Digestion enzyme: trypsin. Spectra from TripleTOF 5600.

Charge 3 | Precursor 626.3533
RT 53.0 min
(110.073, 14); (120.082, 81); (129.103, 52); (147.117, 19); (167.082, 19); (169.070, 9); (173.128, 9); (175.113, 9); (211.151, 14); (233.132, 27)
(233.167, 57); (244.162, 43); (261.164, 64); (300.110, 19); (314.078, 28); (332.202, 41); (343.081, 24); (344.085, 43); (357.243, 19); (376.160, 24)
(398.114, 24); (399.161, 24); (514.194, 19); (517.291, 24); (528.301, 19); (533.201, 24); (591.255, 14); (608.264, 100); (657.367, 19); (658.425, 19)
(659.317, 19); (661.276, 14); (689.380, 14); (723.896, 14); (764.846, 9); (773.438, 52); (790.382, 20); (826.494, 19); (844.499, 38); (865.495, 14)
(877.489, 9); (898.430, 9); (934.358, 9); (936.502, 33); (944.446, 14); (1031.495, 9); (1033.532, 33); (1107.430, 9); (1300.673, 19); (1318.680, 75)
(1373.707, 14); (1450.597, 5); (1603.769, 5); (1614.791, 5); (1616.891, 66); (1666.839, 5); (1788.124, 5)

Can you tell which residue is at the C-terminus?
K (lysine).

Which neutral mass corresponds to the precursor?
The expression (m/z − 1.00728) × 3 evaluates to 1876.038 Da.

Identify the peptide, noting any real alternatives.
FLAVKPSTPYDTTVLPK (prob. 99%)

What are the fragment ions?
120.082,F immonium
129.103,y1-H2O
233.167,a2
244.162,y2
261.164,b2
332.202,b3
357.243,y3
517.291,y9^2
658.425,y6
723.896,y13^2
773.438,y7
826.494,b8-H2O
844.499,b8
865.495,y16^2
936.502,y8
1300.673,y12-H2O
1318.680,y12
1616.891,y15

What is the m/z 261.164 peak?
m/z 261.164 = b2; the first 2 residues (FL), charge 1+.

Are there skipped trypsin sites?
No, none.

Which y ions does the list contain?
y2, y3, y6, y7, y8, y9, y12, y13, y15 and y16.

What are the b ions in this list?
b2, b3 and b8.